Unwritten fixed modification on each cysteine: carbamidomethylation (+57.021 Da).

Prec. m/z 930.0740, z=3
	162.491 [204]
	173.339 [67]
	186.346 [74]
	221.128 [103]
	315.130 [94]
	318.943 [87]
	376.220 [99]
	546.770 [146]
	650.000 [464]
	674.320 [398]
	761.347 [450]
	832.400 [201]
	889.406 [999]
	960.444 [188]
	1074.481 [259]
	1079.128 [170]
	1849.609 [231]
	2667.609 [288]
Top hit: TFEDWLTDDVNSYQNAGASGAQENR (prob. 90%)
Mods: none
Formula: C117H170N34O46
Theoretical neutral mass: 2787.2008 Da
Precursor error: -0.2 ppm
Intensity explained: 57%
Protein: ADP-ribosylation factor GTPase-activating protein 1 (arfgap1, A0A6P6MJK0)
Location: 162-186
Order taken from the database: T1-Q14, G20-R25
Identified fragments: 889.406 (y9+); 761.347 (y7+); 674.320 (y6+); 1074.481 (y11+); 832.400 (y8+); 960.444 (y10+); 221.128 (a2+)

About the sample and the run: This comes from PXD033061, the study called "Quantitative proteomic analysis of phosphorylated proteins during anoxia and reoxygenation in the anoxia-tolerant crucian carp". The sample analysed here came from Carassius carassius. The proteins underwent trypsin digestion. Tandem mass spectra were obtained on Q Exactive.